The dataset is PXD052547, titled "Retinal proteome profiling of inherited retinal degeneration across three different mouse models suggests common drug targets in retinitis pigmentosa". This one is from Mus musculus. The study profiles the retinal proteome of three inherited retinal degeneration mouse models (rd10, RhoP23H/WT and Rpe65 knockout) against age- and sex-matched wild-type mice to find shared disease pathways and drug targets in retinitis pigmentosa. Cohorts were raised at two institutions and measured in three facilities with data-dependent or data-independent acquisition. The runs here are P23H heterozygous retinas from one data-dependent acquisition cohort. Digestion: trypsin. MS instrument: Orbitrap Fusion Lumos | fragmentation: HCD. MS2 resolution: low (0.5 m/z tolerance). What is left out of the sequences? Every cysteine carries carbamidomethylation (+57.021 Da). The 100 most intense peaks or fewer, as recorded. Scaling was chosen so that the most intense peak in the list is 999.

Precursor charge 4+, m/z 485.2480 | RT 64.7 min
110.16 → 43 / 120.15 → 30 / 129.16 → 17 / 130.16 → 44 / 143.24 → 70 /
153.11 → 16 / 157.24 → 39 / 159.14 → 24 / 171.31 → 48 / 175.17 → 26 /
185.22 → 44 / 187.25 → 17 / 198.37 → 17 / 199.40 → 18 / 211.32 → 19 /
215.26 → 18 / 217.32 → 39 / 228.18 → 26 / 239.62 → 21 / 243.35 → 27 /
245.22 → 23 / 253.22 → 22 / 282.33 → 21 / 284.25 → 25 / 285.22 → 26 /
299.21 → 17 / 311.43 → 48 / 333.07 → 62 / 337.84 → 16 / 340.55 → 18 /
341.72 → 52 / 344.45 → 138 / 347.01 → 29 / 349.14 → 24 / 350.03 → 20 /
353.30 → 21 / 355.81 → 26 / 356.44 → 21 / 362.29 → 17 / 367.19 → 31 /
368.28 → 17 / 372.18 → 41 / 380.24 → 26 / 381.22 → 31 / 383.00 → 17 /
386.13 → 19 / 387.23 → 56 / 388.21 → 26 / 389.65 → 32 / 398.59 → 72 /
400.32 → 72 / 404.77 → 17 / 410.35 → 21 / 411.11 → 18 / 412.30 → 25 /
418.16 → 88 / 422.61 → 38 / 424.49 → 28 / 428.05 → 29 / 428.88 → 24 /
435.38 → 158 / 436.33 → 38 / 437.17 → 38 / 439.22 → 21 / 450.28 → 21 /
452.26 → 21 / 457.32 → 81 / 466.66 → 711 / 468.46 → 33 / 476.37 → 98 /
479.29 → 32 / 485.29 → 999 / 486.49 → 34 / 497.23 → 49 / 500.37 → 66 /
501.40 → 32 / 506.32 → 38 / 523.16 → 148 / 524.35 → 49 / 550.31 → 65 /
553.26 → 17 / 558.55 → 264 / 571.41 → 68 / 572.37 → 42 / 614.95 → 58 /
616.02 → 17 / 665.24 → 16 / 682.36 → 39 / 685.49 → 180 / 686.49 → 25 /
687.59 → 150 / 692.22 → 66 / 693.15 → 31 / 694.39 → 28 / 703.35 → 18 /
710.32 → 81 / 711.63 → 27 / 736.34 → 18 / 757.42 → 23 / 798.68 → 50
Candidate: ELHGSWLALPFHDPYR
Reliability: 99%
Other contenders: none found
Molecular formula: C92H128N24O23
Precursor mass error: +2.3 ppm
Explained intensity: 35%
Observed mass: 1936.963 Da
Identified fragments: {"175.17": "y1", "435.38": "y3", "550.31": "y4", "687.59": "y5", "344.45": "y5++", "523.16": "y8++", "558.55": "y9++", "614.95": "y10++", "380.24": "b3", "710.32": "b6", "418.16": "y6++ or y3-NH3", "466.66": "y7++ or y11-H2O+++", "110.16": "H immonium", "120.15": "F immonium", "159.14": "W immonium", "436.33": "y3 M+1"}